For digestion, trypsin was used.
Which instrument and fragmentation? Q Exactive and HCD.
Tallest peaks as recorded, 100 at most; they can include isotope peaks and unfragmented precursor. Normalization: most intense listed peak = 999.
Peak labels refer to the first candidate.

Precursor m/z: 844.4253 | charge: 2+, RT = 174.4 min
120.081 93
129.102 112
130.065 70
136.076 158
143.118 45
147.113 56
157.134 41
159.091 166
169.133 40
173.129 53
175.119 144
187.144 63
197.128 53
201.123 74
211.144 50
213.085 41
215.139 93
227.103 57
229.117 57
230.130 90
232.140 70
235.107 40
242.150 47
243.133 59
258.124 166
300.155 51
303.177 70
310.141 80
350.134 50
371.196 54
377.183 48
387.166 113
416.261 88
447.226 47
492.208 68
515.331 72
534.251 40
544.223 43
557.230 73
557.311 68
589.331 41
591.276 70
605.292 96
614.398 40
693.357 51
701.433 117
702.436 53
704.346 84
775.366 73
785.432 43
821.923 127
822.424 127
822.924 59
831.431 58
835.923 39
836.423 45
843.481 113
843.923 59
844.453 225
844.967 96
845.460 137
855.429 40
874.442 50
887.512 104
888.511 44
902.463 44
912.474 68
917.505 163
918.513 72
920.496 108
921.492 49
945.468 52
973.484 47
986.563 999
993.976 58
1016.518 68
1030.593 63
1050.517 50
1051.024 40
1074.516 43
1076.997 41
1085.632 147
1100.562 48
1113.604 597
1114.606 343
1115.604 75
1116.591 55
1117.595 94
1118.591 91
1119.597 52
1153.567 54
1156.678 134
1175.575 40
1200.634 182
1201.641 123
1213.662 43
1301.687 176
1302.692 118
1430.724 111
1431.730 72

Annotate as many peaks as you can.
* 159.091 = imm W
* 175.119 = y1
* 230.130 = a2
* 258.124 = b2
* 303.177 = y2
* 387.166 = b3
* 416.261 = y3
* 515.331 = y4
* 557.230 = b5-H2O
* 557.311 = y9++
* 614.398 = y5
* 701.433 = y6
* 702.436 = y6 M+1
* 887.512 = y7
* 888.511 = y7 M+1
* 1113.604 = y9
* 1114.606 = y9 M+1
* 1115.604 = y9 M+2
* 1200.634 = y10
* 1201.641 = y10 M+1
* 1301.687 = y11
* 1302.692 = y11 M+1
* 1430.724 = y12
* 1431.730 = y12 M+1

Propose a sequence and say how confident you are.
WAETSPEWSVVIQR
Confidence: 0.99
Further peaks fit a co-eluting peptide: IEDGELIGSALGSAGGLK/2 at m/z 843.95, with y1 147.113, b2 243.133, b5 544.223, y7 589.331, y11 917.505, y12 1030.593